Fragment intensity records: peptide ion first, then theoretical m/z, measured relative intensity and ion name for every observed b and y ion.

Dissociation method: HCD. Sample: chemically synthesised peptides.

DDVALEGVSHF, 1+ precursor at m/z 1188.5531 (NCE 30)
* 303.145 | 85 <y2>
* 330.130 | 36 <b3>
* 390.177 | 100 <y3>
* 401.167 | 59 <b4>
* 489.246 | 17 <y4>
* 514.251 | 32 <b5>
* 546.267 | 71 <y5>
* 643.293 | 17 <b6>
* 675.310 | 34 <y6>
* 700.315 | 32 <b7>
* 788.394 | 20 <y7>
* 799.383 | 13 <b8>
* 859.431 | 21 <y8>
* 886.415 | 10 <b9>
* 958.499 | 19 <y9>
* 1023.474 | 13 <b10>
* 1073.526 | 9 <y10>

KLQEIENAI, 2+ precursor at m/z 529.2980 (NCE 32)
* 132.102 | 100 <y1>
* 203.139 | 40 <y2>
* 242.186 | 9 <b2>
* 370.245 | 25 <b3>
* 463.751 | 26 <b8 2+>
* 499.287 | 32 <b4>
* 612.372 | 61 <b5>
* 741.414 | 74 <b6>
* 855.457 | 86 <b7>
* 926.494 | 62 <b8>

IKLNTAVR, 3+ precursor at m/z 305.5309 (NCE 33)
* 175.119 | 100 <y1>
* 242.186 | 5 <b2>
* 274.187 | 47 <y2>
* 345.224 | 34 <y3>
* 446.272 | 8 <y4>
* 560.315 | 31 <y5>
* 673.399 | 24 <y6>

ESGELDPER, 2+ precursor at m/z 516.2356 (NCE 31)
* 175.119 | 10 <y1>
* 217.082 | 5 <b2>
* 274.103 | 7 <b3>
* 304.162 | 2 <y2>
* 315.166 | 2 <y5 2+>
* 401.214 | 100 <y3>
* 403.146 | 2 <b4>
* 516.241 | 39 <y4>
* 629.325 | 37 <y5>
* 758.368 | 5 <y6>
* 815.389 | 21 <y7>
* 902.421 | 5 <y8>

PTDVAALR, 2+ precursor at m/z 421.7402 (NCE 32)
* 175.119 | 100 <y1>
* 199.108 | 9 <b2>
* 288.203 | 4 <y2>
* 314.135 | 12 <b3>
* 359.240 | 6 <y3>
* 430.277 | 22 <y4>
* 529.346 | 41 <y5>
* 644.373 | 60 <y6>
* 745.420 | 76 <y7>